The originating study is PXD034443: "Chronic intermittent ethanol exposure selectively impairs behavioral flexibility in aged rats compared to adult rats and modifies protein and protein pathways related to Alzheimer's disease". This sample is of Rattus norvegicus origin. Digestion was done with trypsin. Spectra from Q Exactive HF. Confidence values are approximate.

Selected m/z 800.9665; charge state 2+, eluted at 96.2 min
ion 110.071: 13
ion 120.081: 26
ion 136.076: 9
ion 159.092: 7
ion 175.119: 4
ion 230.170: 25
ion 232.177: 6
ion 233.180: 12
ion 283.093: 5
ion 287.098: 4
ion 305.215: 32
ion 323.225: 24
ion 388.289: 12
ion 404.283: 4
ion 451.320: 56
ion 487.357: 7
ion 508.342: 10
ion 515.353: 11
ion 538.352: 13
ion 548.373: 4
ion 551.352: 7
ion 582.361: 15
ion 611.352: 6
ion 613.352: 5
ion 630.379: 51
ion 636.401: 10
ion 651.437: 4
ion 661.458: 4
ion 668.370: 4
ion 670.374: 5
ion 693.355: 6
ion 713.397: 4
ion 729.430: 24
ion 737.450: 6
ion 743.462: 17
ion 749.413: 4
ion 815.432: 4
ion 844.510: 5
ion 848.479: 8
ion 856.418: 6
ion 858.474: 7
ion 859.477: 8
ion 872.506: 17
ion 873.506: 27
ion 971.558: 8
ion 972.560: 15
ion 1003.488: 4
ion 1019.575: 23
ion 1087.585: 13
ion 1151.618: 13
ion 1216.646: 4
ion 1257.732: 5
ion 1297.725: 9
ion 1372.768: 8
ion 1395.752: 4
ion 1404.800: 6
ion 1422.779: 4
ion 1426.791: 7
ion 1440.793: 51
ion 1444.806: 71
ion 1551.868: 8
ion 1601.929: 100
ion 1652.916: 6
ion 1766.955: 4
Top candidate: (+304.21)-PLDIEFMK(+304.21) (65%) or (+304.21)-PLDLEFMK(+304.21) (30%)
Neutral mass: 1599.918 Da
Marked peaks, taking the likeliest candidate: y1 451.320, y2 582.361, y3 729.430, y4 858.474, y5 971.558, b2 515.353, b3 630.379, b4 743.462, b5 872.506, b6 1019.575, a2 487.357, a5 844.510, F immonium 120.081, tag ion 305.215, y4 M+1 859.477